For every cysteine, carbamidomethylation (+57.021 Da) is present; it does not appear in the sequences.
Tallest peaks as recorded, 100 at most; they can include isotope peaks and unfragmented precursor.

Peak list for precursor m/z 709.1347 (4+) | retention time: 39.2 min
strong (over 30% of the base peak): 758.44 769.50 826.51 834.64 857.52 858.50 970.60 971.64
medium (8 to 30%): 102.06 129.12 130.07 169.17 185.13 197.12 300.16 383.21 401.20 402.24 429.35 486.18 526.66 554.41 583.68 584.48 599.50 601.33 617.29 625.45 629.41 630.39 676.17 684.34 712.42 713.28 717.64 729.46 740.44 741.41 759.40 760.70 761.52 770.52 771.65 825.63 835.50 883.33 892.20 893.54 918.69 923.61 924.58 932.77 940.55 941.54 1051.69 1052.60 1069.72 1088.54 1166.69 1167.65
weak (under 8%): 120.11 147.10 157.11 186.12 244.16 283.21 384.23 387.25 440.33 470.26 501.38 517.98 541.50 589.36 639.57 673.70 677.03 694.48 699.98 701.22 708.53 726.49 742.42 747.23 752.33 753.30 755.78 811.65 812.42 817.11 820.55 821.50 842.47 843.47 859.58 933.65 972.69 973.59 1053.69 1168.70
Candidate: IRAVNASGPGKPSDTSEPVLVEARPGTK (firm, 99%)
Modifications: none
Precursor mass error: +0.1 ppm
Explained intensity: 50%
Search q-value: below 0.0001
Peak labels: 129.12 [y1-H2O] | 147.10 [y1] | 402.24 [y4] | 429.35 [y8 2+] | 440.33 [b4] | 554.41 [b5] | 625.45 [b6] | 629.41 [y6] | 676.17 [b14 2+] | 694.48 [b7-H2O] | 712.42 [b7] | 717.64 [b15-H2O 2+] | 726.49 [b15 2+] | 740.44 [y7-H2O] | 758.44 [y7] | 759.40 [y7 13C] | 769.50 [b8] | 825.63 [b17-H2O 2+] | 834.64 [b17 2+] | 857.52 [y8] | 858.50 [y8 13C] | 892.20 [y17 2+] | 923.61 [b10 or b19-H2O 2+] | 932.77 [b19 2+] | 970.60 [y9] | 971.64 [y9 13C] | 1051.69 [b11 or y10-H2O] | 1069.72 [y10] | 1166.69 [y11] | 1167.65 [y11 13C]

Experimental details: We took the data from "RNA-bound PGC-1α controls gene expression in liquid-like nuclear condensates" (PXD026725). The sample material stems from Mus musculus. Digestion protease: trypsin. MS2 resolution: low (0.5 m/z tolerance).